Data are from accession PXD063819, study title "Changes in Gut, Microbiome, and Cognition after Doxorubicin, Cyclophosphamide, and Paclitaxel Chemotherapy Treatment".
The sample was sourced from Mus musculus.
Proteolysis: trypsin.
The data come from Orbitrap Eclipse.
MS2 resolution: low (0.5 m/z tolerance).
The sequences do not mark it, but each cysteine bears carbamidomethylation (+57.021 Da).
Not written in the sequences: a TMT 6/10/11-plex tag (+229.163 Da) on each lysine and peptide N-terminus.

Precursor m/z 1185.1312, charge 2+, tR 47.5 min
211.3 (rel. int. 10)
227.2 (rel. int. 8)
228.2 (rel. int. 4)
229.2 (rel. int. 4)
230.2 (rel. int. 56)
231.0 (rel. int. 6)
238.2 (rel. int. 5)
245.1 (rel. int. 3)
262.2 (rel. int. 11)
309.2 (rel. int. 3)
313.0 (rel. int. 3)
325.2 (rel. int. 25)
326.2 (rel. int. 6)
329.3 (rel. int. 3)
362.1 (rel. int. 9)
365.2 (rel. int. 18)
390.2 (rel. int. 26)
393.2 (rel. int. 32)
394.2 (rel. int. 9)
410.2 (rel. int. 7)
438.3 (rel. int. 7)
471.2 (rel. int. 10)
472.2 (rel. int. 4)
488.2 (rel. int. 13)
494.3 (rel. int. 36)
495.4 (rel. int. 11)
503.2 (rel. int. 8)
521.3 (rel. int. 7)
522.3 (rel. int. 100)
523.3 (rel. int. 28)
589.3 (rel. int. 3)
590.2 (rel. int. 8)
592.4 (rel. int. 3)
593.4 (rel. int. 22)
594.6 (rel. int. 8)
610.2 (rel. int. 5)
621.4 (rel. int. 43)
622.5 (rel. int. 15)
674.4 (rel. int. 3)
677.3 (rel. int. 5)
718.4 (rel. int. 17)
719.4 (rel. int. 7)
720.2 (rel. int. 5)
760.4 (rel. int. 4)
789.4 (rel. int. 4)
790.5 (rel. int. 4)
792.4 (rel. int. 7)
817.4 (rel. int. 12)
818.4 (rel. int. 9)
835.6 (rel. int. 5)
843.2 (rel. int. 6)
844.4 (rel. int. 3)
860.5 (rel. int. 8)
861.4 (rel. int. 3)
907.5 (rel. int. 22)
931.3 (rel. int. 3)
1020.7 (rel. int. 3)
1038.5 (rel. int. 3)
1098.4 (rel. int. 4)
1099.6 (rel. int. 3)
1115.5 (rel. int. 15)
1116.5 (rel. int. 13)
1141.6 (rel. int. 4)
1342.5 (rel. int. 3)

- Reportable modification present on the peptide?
  None to report.

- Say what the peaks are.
  262.2,y2
488.2,y4
589.3,y5
860.5,y8
931.3,y9
1115.5,y11
1342.5,y13
393.2,b1
522.3,b2
621.4,b3
718.4,b4
817.4,b5
1141.6,b8
245.1,y2-NH3
471.2,y4-NH3
1098.4,y11-NH3
365.2,a1
494.3,a2
593.4,a3
789.4,a5
394.2,b1 iso1
523.3,b2 iso1
622.5,b3 iso1
719.4,b4 iso1
861.4,y8 iso1
1099.6,y11-NH3 iso1
1116.5,y11 iso1

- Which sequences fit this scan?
  YEVPVPLNIPSAPSSTPESR
Estimated confidence: very high

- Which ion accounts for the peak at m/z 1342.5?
  The peak at m/z 1342.5 is the ion y13, which here means the last 13 residues (NIPSAPSSTPESR), charge 1+.

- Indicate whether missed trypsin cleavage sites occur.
  Missed sites: 0.